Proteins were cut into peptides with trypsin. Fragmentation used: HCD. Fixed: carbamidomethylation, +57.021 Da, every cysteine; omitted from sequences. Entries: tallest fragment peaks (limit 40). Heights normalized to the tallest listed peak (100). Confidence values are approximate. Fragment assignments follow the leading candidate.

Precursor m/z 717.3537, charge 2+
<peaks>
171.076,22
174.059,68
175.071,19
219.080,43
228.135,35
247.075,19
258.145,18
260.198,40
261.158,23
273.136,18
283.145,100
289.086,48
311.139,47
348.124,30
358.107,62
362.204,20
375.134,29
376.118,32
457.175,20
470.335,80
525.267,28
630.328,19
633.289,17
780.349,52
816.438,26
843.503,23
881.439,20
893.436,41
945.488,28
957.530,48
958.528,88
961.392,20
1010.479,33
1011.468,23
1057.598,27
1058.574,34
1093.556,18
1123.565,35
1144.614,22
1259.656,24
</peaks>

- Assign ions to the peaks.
  261.158	y2
362.204	y3
525.267	y4
881.439	y7
1010.479	y8
1123.565	y9
311.139	b2
283.145	a2

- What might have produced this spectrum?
  YFIEEQVYTNK
Certainty: 0.99

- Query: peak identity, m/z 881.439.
  That's y7 at m/z 881.439, in other words the last 7 residues (EQVYTNK), charge 1+.